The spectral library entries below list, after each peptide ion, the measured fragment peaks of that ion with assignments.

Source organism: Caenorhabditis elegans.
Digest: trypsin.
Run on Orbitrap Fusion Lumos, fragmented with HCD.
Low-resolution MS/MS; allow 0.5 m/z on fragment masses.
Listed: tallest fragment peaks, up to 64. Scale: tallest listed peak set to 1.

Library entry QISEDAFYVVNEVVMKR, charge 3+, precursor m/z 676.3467
210.0,0.280 214.2,0.563[a2] 217.2,0.265 242.2,0.145[b2]
312.3,0.217 316.9,0.136[y5(2+)] 332.2,0.218 403.1,0.152
434.3,0.143[y3] 488.2,0.267 533.3,0.302[y4] 534.4,0.205
537.8,0.249[y9(2+)] 617.3,0.149 618.7,0.203[y10(2+)] 627.5,0.266
632.4,0.250[y5] 635.3,0.175 661.4,0.260 665.6,0.187
670.8,1.000 678.5,0.177 685.2,0.312 692.4,0.271[y11(2+)]
693.1,0.232 715.6,0.146 728.2,0.649[y12(2+)] 737.1,0.170
746.6,0.220 758.0,0.189 761.4,0.341[y6] 770.8,0.138
773.4,0.341 774.5,0.151 784.1,0.141 785.9,0.806
792.4,0.181 799.5,0.170 812.1,0.134 813.0,0.164
816.7,0.175 834.6,0.149 842.4,0.135 850.4,0.176[y14(2+)]
858.3,0.136 859.3,0.164 875.4,0.700[y7] 876.4,0.382[y7 13C]
884.7,0.149 893.9,0.792[y15(2+)] 894.8,0.207 902.9,0.179
936.4,0.320[b8-H2O] 937.4,0.222[b8-H2O 13C] 950.4,0.231[y16(2+)] 954.1,0.201
958.2,0.201 974.5,0.791[y8] 975.6,0.595[y8 13C] 1035.5,0.153
1073.5,0.440[y9] 1074.5,0.233[y9 13C] 1236.5,0.197[y10] 1237.6,0.251
Estimated probability: 99%

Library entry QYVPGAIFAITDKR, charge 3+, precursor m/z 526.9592
210.1,0.081 226.1,0.187 235.3,0.105 247.2,0.118
249.0,0.069 250.2,0.060 264.2,0.191[a2] 274.1,0.066[b2-H2O]
292.1,0.137[b2] 303.3,0.456[y2] 304.0,0.066 311.2,0.160
316.4,0.062 317.2,0.085 332.2,0.081 339.1,0.175
352.2,0.096 373.2,0.110[b3-H2O] 391.2,0.144[b3] 397.0,0.696[y11(3+)]
418.3,0.079[y3] 425.8,0.213[y7(2+)] 455.5,0.063 456.5,0.074
474.4,0.060[b9(2+)] 482.5,0.067[y8(2+)] 486.4,0.079 495.4,0.059
509.2,0.106 518.0,0.103[y9(2+)] 519.3,0.324[y4] 520.3,0.073[y4 13C]
521.3,0.358[precursor-H2O(3+)] 546.4,0.196[y10(2+)] 557.3,0.110 573.1,0.069
575.3,0.077 576.4,0.099 583.5,0.067 594.9,1.000[y11(2+)]
595.6,0.181 598.3,0.321[b6-H2O] 599.3,0.067 605.3,0.144
608.3,0.113 616.3,0.063[b6] 632.4,0.348[y5] 644.7,0.175[y12(2+)]
668.1,0.088 685.4,0.142[y6-H2O] 703.4,0.472[y6] 704.4,0.074[y6 13C]
711.4,0.259[b7-H2O] 712.5,0.143[b7-H2O 13C] 729.5,0.097[b7] 776.4,0.174
789.4,0.059 790.4,0.109 850.4,0.356[y7] 851.4,0.124[y7 13C]
886.5,0.092 929.5,0.072[b9-H2O] 939.4,0.100 1091.6,0.068[y10]
Estimated probability: 99%

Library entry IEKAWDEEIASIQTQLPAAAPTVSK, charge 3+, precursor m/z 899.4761
230.3,0.076 284.2,0.083 365.0,0.178 421.5,0.327[y9(2+)]
464.4,0.093 531.3,0.314[y5] 532.4,0.099[y5 13C] 602.5,0.090[y6]
628.2,0.094 673.2,0.104 725.4,0.081[b6-H2O] 744.4,0.075[y8]
759.5,0.124 764.4,0.146 795.2,0.173 799.3,0.121
807.5,0.082 841.5,1.000[y9] 842.5,0.431[y9 13C] 852.1,0.076
863.3,0.121 868.0,0.076 872.4,0.122[b7] 873.7,0.117
885.1,0.116 897.4,0.088 901.7,0.088 902.8,0.099
913.1,0.074[y18(2+)] 915.4,0.081 916.0,0.091 917.4,0.131
919.7,0.083[b16-H2O(2+)] 924.2,0.090 928.6,0.085[b16(2+)] 938.9,0.076
954.7,0.184[y10] 955.5,0.161 969.0,0.093 971.9,0.094
973.0,0.205 975.0,0.088 984.3,0.105 989.1,0.084
994.7,0.085 999.6,0.198 1015.9,0.102 1029.7,0.146
1030.4,0.161 1032.0,0.083 1041.3,0.088 1063.5,0.084
1070.3,0.071 1078.2,0.119 1089.5,0.103 1114.5,0.105[b9]
1116.1,0.116 1146.2,0.081 1162.7,0.083 1169.9,0.108
1183.3,0.088 1184.3,0.102 1185.7,0.108[b10] 1335.7,0.478
Estimated probability: 99%

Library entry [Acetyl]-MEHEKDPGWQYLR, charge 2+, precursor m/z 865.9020
249.1,0.046 267.1,0.145 279.2,0.081 396.2,0.079
412.2,0.087 440.1,0.318[b3] 441.1,0.131[b3 13C] 451.1,0.046[y3]
485.3,0.049 510.4,0.059 541.3,0.073[a4] 569.3,0.323[b4]
570.2,0.173 586.4,0.051 639.4,0.065 647.0,0.074
697.3,0.162[b5] 698.6,0.092 715.3,0.514[y11(2+)] 716.6,0.053
742.9,0.058 766.1,0.053 770.0,0.069 770.7,0.060
779.8,0.148[y12(2+)] 785.9,0.076 792.0,0.096 794.4,0.148[b6-H2O]
795.4,0.142 808.1,0.047 812.3,0.462[b6] 813.3,0.402
823.5,0.046 827.6,0.050 833.5,0.055 836.0,0.053
836.8,0.070 845.2,0.096 853.4,0.088 857.6,0.367
860.4,0.045 861.0,0.056 876.5,0.062 884.4,0.085
919.5,0.980[y7] 920.5,1.000 921.5,0.086 947.3,0.053
955.6,0.052 975.8,0.065 1034.5,0.125[y8] 1035.5,0.271
1055.1,0.053 1056.1,0.066 1062.5,0.070 1075.3,0.061
1110.2,0.052 1153.0,0.060 1162.5,0.105[y9] 1163.6,0.270
1186.6,0.066 1190.4,0.121 1291.6,0.058[y10] 1292.7,0.217
Estimated probability: 99%

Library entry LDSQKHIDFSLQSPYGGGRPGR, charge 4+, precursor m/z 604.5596
201.1,0.111[a2] 229.1,0.116[b2] 306.3,0.105 329.0,0.131[y3]
372.1,0.075 410.3,0.071[y8(2+)] 459.0,0.579 469.4,0.304[b8(2+)]
493.9,0.068 502.7,1.000 528.7,0.072 529.5,0.073
543.5,0.101 547.9,0.080 557.3,0.087 558.1,0.309
566.6,0.955[y11(2+)] 571.0,0.082 572.2,0.072[b5] 574.6,0.065
576.5,0.089 577.5,0.176 586.3,0.094[b10(2+)] 587.1,0.110
590.3,0.211 594.3,0.099 596.5,0.150 598.9,0.154
599.5,0.067 600.4,0.324 602.0,0.098 611.5,0.076
614.9,0.239 616.0,0.071 623.2,0.458[y12(2+)] 625.4,0.068
629.1,0.102 634.1,0.112 637.8,0.069 657.6,0.074
658.4,0.127 666.7,0.431[y13(2+)] 674.0,0.065 687.6,0.084
691.4,0.105 692.5,0.064 693.9,0.118 700.9,0.063[y19(3+)]
707.7,0.103 709.4,0.083[b6] 724.6,0.072 730.3,0.633
731.6,0.088 740.3,0.416[y14(2+)] 741.8,0.084 754.4,0.194
756.9,0.070 762.5,0.143 768.5,0.625 797.7,0.472[y15(2+)]
802.4,0.085 854.2,0.088[y16(2+)] 922.9,0.246[y17(2+)] 967.5,0.067
Estimated probability: 99%

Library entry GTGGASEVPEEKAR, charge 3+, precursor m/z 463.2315
204.2,0.070 217.0,0.171 227.1,0.066 251.2,0.073
265.1,0.065 273.1,0.065[b4] 288.1,0.075 326.2,0.117[b5-H2O]
341.1,0.090 342.1,0.116 359.0,0.075 360.0,0.185
365.3,0.620[y6(2+)] 367.2,0.076 374.2,0.073[y3] 384.0,0.087
402.3,0.093 403.2,0.075 414.7,0.132[y7(2+)] 415.4,0.114
418.3,0.078 423.9,0.116 430.3,0.380 440.8,0.068
443.1,0.138[b10(2+)] 446.1,0.085 448.8,0.141 454.5,0.098
457.3,0.230[precursor-H2O(3+)] 470.4,0.071 484.5,0.068 486.1,0.071
499.1,0.066 503.5,0.109[y4] 505.9,0.122 507.7,0.074[b11(2+)]
522.5,0.131 523.3,0.204 524.3,0.070 528.7,0.092
534.5,0.074 536.4,0.071 537.6,0.117 539.5,0.090
542.3,0.083 550.3,0.084 551.3,0.067 558.2,0.084[y10(2+)]
563.6,0.081 564.8,0.076 572.4,0.088 578.1,0.076
580.6,0.065 587.2,0.102[y11(2+)] 597.5,0.069 615.5,0.376[y12(2+)]
629.6,0.099 630.6,0.107 641.6,0.126 712.2,0.064
729.4,1.000[y6] 730.4,0.311[y6 13C] 765.6,0.065 828.4,0.186[y7]
Estimated probability: 99%